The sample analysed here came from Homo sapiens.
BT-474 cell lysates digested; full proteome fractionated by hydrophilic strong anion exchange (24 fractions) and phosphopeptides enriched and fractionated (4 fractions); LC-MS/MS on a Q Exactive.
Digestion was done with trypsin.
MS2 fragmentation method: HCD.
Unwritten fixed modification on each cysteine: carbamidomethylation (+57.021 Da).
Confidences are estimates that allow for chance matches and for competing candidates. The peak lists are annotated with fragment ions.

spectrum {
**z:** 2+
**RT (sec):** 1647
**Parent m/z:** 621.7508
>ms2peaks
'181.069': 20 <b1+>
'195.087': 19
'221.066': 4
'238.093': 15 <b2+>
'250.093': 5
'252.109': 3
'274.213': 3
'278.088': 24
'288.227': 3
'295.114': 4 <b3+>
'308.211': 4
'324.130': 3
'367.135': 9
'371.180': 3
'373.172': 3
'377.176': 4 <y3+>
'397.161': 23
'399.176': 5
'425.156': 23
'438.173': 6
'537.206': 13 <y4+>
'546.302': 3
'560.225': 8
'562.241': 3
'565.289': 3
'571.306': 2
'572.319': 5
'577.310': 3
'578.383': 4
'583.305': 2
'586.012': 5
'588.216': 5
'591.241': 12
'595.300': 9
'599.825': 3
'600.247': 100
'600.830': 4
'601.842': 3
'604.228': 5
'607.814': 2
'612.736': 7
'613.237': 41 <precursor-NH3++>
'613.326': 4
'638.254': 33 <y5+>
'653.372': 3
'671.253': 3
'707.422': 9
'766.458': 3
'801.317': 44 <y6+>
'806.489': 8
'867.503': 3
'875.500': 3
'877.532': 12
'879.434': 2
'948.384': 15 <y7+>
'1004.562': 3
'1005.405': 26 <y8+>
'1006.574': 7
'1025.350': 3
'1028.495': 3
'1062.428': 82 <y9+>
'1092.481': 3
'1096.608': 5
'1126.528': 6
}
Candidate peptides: {"(+43.01)-HGGFYTCSDR": "almost certain"}
Theoretical neutral mass: 1241.4884 Da
Precursor error: -1.1 ppm
Bond coverage: 7 of 9
Protein match: Plasma alpha-L-fucosidase (FUCA2, Q9BTY2)
Organism: Homo sapiens